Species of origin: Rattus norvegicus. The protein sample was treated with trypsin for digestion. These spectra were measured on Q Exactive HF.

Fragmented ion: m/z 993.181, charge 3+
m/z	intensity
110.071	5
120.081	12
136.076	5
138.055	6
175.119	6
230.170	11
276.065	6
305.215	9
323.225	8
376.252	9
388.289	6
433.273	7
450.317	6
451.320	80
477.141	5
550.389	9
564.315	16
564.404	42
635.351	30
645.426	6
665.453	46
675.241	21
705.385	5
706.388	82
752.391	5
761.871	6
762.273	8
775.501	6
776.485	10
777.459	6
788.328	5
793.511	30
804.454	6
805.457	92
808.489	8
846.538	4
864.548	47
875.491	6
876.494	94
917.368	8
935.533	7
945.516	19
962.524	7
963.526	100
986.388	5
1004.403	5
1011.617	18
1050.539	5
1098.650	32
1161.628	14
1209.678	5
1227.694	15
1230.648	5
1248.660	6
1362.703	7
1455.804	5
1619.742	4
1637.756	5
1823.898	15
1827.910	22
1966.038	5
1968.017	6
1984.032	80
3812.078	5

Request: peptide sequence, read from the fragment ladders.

Since the precursor at m/z 993.181 has charge 3+, its neutral mass is 2976.521 Da.

From the C-terminus, the y series, with water plus one proton (19.018) as its origin:
y1 451.320: +432.302 = K(+304.21)
y2 564.404: +113.084 = L/I
y3 665.453: +101.049 = T
y4 793.511: +128.058 = Q
y5 864.548: +71.037 = A
y6 1011.617: +147.069 = F
y7 1098.650: +87.033 = S
y8 1227.694: +129.044 = E
y10 1455.804: +228.110 = a mass that would fit D + L/I, or E + V, or M + P
Gap between the last y ion and the whole peptide (MH+): 1521.72 = an unresolved gap

Series: b; read from: N-terminus; start: a proton (1.007):
b1 376.252: +375.245 = A with the terminal +304.21
b2 433.273: +57.021 = G
b3 564.315: +131.042 = M
b4 635.351: +71.036 = A
b5 706.388: +71.037 = A
b6 805.457: +99.069 = V
b7 876.494: +71.037 = A
b8 963.526: +87.032 = S
b10 1161.628: +198.102 = a mass that would fit P + T
b11 1248.660: +87.032 = S
b12 1362.703: +114.043 = N
b14 1637.756: +275.053 = a mass that would fit C(+57.02) + D

Between the cleavages of b 1362.703 and y 1455.804, by the precursor mass: 160.03 = C(+57.02)
Between the cleavages of b 1637.756 and y 1455.804, by the precursor mass: 115.02 = D
Between the cleavages of b 1637.756 and y 1227.694, by the precursor mass: 113.09 = L/I

Partial sequence: (tmtpro)-AGMAAVAS[gap 198.102]SNC(cam)DLESFAQTLK(tmtpro). L = Leu or Ile.

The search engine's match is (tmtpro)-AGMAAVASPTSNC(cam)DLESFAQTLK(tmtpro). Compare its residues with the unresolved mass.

198.102 = PT (calculated 198.100)
The peptide's calculated mass is 2976.518 Da.

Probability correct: 0.99
Assignments: imm(F) = 120.081, int. C(cam)D = 276.065, cleaved tag = 305.215, b1 = 376.252, b2 = 433.273, y1 = 451.320, int. SNC(cam)D = 477.141, b3 = 564.315, y2 = 564.404, b4 = 635.351, y3 = 665.453, int. PTSNC(cam)D = 675.241, b5 = 706.388, y4-H2O = 775.501, y4-NH3 = 776.485, a6 = 777.459, y4 = 793.511, b6 = 805.457, y5-H2O = 846.538, y5 = 864.548, b7 = 876.494, a8 = 935.533, b8-H2O = 945.516, b8 = 963.526, y6 = 1011.617, y7 = 1098.650, b10 = 1161.628, y8-H2O = 1209.678, y8 = 1227.694, b11-H2O = 1230.648, b11 = 1248.660, b12 = 1362.703, y10 = 1455.804, b14-H2O = 1619.742, b14 = 1637.756